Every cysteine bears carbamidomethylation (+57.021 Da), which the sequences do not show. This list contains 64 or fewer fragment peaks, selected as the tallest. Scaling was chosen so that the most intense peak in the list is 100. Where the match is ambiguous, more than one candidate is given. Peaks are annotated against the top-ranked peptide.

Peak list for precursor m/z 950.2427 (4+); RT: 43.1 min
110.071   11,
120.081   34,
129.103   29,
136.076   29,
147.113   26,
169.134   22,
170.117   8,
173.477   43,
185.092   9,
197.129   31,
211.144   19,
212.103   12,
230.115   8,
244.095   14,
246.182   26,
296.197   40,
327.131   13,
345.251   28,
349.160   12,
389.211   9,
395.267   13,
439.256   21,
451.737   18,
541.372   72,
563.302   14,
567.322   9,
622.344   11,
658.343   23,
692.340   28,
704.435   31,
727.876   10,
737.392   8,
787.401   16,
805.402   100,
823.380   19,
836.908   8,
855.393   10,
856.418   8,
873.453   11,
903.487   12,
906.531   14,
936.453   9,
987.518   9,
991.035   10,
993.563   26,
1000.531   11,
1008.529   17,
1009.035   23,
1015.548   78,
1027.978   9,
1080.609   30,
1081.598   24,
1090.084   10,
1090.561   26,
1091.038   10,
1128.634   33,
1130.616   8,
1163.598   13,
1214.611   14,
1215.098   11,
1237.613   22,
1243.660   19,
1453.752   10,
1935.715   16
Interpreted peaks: {"805.402": "b7", "1015.548": "b9", "541.372": "y5", "296.197": "internal PVV", "120.081": "immonium F", "1128.634": "b10", "704.435": "y6", "197.129": "internal PV", "136.076": "immonium Y", "129.103": "y1-18", "345.251": "y3", "692.340": "internal PNHK(hib)E", "147.113": "y1", "993.563": "y9", "1090.561": "y27^3+", "246.182": "y2", "658.343": "b6", "1009.035": "y17^2+ iso1", "169.134": "internal PV-28", "1237.613": "b20^2+", "439.256": "internal PLID", "1243.660": "b11", "823.380": "internal PNHK(hib)EM", "211.144": "internal PL", "451.737": "b8^2+", "1008.529": "y17^2+", "787.401": "b7-18", "906.531": "y8", "244.095": "internal DQ", "1163.598": "y19^2+", "395.267": "internal PVVV", "212.103": "internal PN", "110.071": "immonium H", "727.876": "b13-18^2+", "1453.752": "y13", "230.115": "internal QT"}
Sequences that fit:
- KLGTEEFPLIDQTFYPNHK(hib)EMLSSTTYPVVVK | fairly confident
Modifications: hydroxyisobutyrylation on K19
Formula: C175H269N39O53S
Species: Mus musculus
Order not fixed by the main ion series: K1-E5, Q12-T13, F14-Y15, P16-K19, M21-S23, P28-V29

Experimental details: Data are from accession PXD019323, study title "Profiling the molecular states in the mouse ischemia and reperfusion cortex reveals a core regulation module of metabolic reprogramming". Origin (species): Mus musculus. The proteins were cleaved with trypsin. The instrument was Q Exactive Plus, and the fragmentation method was HCD.